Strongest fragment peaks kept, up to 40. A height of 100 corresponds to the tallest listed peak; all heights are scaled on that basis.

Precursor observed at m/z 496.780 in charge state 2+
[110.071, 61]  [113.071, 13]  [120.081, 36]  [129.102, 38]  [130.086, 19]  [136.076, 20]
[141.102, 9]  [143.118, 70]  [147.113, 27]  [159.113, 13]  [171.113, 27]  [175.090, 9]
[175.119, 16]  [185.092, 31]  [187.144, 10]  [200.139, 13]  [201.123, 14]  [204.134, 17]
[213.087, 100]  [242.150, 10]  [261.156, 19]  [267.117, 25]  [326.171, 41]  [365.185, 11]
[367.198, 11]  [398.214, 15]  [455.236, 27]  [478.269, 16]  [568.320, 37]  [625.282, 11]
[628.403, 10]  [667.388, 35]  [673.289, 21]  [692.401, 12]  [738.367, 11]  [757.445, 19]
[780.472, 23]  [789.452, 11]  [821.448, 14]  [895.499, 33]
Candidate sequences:
1. PDIVLGHNK	0.99
PTMs: none
Backbone bonds with an ion: 8 of 8
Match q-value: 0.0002
Protein match: Citrate synthase (GQ588_13430, A0A857DME7)
Location: 377-385
Organism: Dehalobacter restrictus
Peak identities:
[110.071, 61](imm H)  [113.071, 13](unknown)  [120.081, 36](unknown)  [129.102, 38](y1-H2O)  [130.086, 19](y1-NH3)  [136.076, 20](unknown)
[141.102, 9](unknown)  [143.118, 70](internal LG-CO)  [147.113, 27](y1)  [159.113, 13](unknown)  [171.113, 27](internal LG)  [175.090, 9](unknown)
[175.119, 16](unknown)  [185.092, 31](a2)  [187.144, 10](unknown)  [200.139, 13](unknown)  [201.123, 14](unknown)  [204.134, 17](unknown)
[213.087, 100](b2)  [242.150, 10](unknown)  [261.156, 19](y2)  [267.117, 25](unknown)  [326.171, 41](b3)  [365.185, 11](unknown)
[367.198, 11](unknown)  [398.214, 15](y3)  [455.236, 27](y4)  [478.269, 16](unknown)  [568.320, 37](y5)  [625.282, 11](unknown)
[628.403, 10](unknown)  [667.388, 35](y6)  [673.289, 21](unknown)  [692.401, 12](unknown)  [738.367, 11](unknown)  [757.445, 19](unknown)
[780.472, 23](y7)  [789.452, 11](unknown)  [821.448, 14](unknown)  [895.499, 33](y8)

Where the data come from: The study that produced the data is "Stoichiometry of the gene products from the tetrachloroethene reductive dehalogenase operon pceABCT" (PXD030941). The material is from Dehalobacter restrictus. The digestion used trypsin. Spectra were recorded on Orbitrap Exploris 480 using HCD fragmentation.